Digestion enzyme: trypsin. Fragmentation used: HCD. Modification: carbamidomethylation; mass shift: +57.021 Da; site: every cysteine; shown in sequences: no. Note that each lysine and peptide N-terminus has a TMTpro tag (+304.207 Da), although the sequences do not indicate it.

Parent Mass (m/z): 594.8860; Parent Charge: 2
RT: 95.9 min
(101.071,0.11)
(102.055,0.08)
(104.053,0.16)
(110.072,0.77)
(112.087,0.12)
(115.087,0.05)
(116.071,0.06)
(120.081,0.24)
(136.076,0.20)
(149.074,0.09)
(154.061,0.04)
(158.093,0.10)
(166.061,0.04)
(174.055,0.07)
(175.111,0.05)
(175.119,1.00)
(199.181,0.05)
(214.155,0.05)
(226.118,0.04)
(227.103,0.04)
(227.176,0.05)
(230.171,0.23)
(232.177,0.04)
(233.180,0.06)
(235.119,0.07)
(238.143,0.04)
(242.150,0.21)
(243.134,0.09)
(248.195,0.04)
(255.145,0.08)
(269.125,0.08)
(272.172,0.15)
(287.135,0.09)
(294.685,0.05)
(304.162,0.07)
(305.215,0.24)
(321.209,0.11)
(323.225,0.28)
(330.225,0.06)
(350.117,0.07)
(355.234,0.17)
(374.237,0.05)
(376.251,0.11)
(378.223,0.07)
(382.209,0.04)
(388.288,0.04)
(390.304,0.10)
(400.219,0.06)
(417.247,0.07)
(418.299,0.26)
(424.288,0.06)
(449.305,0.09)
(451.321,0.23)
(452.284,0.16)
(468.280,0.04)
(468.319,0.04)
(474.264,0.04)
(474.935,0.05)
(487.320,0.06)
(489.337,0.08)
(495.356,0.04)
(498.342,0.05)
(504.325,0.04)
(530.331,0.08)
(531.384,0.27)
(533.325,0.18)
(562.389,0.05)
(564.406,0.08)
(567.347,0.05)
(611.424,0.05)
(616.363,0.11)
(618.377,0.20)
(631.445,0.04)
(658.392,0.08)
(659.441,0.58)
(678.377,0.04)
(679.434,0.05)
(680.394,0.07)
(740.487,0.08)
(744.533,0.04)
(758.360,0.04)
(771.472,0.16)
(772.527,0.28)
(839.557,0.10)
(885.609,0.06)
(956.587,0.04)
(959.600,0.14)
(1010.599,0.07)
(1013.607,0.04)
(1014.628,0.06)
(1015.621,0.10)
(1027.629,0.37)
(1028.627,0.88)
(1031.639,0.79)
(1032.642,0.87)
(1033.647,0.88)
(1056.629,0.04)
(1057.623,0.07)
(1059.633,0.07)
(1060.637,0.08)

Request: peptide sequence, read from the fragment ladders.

The precursor has m/z 594.8860 and charge 2+, which gives a neutral mass of 1187.757 Da.

Start at 19.018 (water plus a proton) and follow the y series from the C-terminus:
y1 175.119: +156.101 = R
y2 304.162: +129.043 = E
y3 417.247: +113.085 = L/I
y4 530.331: +113.084 = L/I
y5 658.392: +128.061 = Q
y6 771.472: +113.080 = L/I
Subtracting the last y ion from MH+: 417.29 = L/I with the terminal +304.21

Reading the b ions from the N-terminus, with a proton (1.007) as the start:
b1 418.299: +417.292 = L/I with the terminal +304.21
b2 531.384: +113.085 = L/I
b3 659.441: +128.057 = Q
b4 772.527: +113.086 = L/I
b5 885.609: +113.082 = L/I
Interval from the last b ion to the full peptide (MH+ less H2O): 285.15 = perhaps E + R, or V + W (order unknown)

Peptide: LLQIIER | calculated mass: 1187.756 Da. The masses do not tell L from I, so that choice is not read from the ladders.

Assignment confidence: firm
Peak labels:
175.119 → y1
659.441 → b3
772.527 → b4
531.384 → b2
418.299 → b1
305.215 → tag ion
355.234 → int. LQI
771.472 → y6
112.087 → immonium R-NH3
101.071 → immonium Q
158.093 → y1-NH3
390.304 → a1
287.135 → y2-NH3
658.392 → y5
102.055 → immonium E
530.331 → y4
417.247 → y3
304.162 → y2
400.219 → y3-NH3
885.609 → b5
468.319 → int. LQII
631.445 → a3
744.533 → a4